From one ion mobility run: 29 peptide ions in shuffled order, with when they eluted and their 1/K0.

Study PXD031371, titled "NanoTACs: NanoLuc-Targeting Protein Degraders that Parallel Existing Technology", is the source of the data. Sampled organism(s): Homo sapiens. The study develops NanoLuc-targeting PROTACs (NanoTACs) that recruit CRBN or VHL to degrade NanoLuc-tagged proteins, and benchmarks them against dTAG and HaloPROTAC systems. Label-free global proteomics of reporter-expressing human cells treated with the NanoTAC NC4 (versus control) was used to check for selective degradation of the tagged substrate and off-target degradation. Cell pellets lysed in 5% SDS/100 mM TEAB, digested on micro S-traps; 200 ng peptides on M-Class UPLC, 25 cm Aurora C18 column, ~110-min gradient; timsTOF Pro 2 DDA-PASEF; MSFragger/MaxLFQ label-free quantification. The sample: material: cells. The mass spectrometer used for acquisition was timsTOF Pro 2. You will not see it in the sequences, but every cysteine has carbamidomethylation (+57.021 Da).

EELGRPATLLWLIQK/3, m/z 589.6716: 98.6 min, 1/K0 0.851
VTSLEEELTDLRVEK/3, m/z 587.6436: 87.7 min, 1/K0 0.843
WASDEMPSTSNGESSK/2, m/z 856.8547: 49.5 min, 1/K0 0.999
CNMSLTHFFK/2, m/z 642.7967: 70.6 min, 1/K0 0.937
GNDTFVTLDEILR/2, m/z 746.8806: 101.8 min, 1/K0 0.985
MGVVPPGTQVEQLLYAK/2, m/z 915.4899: 96.6 min, 1/K0 1.144
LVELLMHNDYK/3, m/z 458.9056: 68.6 min, 1/K0 0.776
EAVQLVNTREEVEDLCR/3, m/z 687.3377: 73.5 min, 1/K0 0.860
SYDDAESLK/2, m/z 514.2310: 40.5 min, 1/K0 0.821
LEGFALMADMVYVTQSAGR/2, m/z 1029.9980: 111.2 min, 1/K0 1.179
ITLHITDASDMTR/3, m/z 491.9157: 65.2 min, 1/K0 0.768
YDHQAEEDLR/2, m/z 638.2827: 34.1 min, 1/K0 0.905
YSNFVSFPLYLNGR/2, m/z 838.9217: 100.1 min, 1/K0 1.046
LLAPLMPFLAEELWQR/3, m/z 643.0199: 117.2 min, 1/K0 0.931
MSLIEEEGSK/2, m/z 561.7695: 50.3 min, 1/K0 0.847
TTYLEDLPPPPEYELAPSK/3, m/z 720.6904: 94.5 min, 1/K0 0.850
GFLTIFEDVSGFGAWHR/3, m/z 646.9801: 112.3 min, 1/K0 0.883
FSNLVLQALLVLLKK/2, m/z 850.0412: 117.6 min, 1/K0 1.128
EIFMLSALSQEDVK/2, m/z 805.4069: 98.5 min, 1/K0 1.035
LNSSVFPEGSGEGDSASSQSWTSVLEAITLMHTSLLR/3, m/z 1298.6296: 115.5 min, 1/K0 1.307
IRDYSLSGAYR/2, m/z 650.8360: 48.0 min, 1/K0 0.921
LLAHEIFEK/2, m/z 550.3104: 55.0 min, 1/K0 0.870
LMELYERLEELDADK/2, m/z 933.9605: 95.1 min, 1/K0 1.129
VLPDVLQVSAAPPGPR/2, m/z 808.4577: 86.7 min, 1/K0 1.133
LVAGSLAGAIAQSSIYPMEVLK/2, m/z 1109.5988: 108.8 min, 1/K0 1.246
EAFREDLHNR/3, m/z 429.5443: 33.2 min, 1/K0 0.714
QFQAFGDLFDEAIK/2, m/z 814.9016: 104.2 min, 1/K0 1.031
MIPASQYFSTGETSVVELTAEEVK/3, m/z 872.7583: 105.1 min, 1/K0 1.029
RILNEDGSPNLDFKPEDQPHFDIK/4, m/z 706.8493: 83.8 min, 1/K0 0.913